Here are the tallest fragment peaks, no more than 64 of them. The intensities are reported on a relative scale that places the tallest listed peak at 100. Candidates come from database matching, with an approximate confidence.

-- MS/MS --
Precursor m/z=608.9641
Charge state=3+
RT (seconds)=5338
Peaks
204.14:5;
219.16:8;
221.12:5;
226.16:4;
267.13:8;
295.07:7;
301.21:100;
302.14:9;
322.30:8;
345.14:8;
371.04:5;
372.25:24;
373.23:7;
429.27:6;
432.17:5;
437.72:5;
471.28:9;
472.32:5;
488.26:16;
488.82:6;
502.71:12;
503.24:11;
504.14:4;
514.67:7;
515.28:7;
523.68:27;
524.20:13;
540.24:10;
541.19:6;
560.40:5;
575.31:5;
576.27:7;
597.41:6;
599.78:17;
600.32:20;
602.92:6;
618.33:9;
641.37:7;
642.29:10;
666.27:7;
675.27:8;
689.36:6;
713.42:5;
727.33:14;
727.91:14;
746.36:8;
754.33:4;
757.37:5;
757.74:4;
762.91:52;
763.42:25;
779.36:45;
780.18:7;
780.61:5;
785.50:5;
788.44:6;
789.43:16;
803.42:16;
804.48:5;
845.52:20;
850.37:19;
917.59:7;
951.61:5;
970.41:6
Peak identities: 204.14 is y2 +GK, 301.21 is y3 +P, 372.25 is y4 +A, 471.28 is y5 +V, 618.33 is y6 +M[+15.9949], 689.36 is y7 +A, 345.14 is y7++, 803.42 is y8 +N, 437.72 is y9++ +A, 488.26 is y10++ +T, 523.68 is y11++ +A, 295.07 is b2 +YM, 666.27 is b5 +EEL, 779.36 is b6 +I, 850.37 is b7 +A, 727.33 is b13++, 762.91 is b14++ +A, 600.32 is y6-H2O, 502.71 is b9-H2O++, 267.13 is a2, 373.23 is y4 isotope, 780.18 is b6 isotope, 804.48 is y8 isotope
Best match: YMEELIATANAM[+15.9949]VAPGK
Match probability: 0.99
Molecular formula: C79H129N19O26S2 | Calculated monoisotopic mass: 1823.8798 Da | Share of listed intensity explained: 57% | Backbone bonds with an ion: 12 of 16 | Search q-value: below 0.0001 | Species: Prymnesium parvum | Order not fixed by the main ion series: Y1-M2, E3-L5, G16-K17

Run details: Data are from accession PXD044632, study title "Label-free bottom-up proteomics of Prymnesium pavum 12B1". In terms of species, the sample is from Prymnesium parvum. The sample: strain: 12B1; material: lyophilized cell pellet; extract: tryptic peptides (urea/SDS lysate). The enzyme used for digestion was trypsin. Run on Orbitrap Fusion, fragmented with CID. MS2 resolution: low (0.5 m/z tolerance).